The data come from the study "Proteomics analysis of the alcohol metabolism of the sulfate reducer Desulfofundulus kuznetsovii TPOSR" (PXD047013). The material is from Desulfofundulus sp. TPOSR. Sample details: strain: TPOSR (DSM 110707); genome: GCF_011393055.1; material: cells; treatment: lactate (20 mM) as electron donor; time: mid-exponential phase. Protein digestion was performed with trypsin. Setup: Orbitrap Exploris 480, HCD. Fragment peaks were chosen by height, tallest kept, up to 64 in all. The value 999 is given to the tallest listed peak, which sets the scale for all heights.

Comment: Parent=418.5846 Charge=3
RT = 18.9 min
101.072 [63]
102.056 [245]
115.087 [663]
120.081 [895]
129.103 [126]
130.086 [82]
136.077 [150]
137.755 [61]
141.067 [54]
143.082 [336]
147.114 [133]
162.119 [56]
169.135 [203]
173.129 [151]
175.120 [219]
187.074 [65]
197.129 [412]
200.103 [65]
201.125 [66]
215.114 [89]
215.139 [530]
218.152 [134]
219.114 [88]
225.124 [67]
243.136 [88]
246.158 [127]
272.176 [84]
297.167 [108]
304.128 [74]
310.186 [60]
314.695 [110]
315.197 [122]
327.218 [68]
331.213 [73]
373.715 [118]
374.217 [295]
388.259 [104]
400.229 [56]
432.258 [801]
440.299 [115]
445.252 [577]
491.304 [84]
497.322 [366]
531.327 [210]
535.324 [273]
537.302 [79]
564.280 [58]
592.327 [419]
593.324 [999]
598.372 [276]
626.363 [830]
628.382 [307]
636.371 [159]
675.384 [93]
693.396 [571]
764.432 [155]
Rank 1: RVALGEPVTVGR
Probability: 0.99
Modified residues: none
Formula: C54H96N18O16
Monoisotopic mass: 1252.7252 Da
Mass error: +5.4 ppm
Bond coverage: 8 of 11
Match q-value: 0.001
Source protein: NADPH-dependent glutamate synthase beta chain (SAMN02745219_00786, A0A1M6CWT1)
Order not fixed by the main ion series: R1-A3, V10-G11
Labelled peaks: 102.06 imm E, 120.08 b2-NH3++, 175.12 y1, 215.11 y2-NH3, 310.19 b3-NH3, 314.70 y6++, 327.22 b3, 331.21 y3, 432.26 y4, 440.30 b4, 497.32 b5, 531.33 y5, 598.37 a6, 626.36 b6, 628.38 y6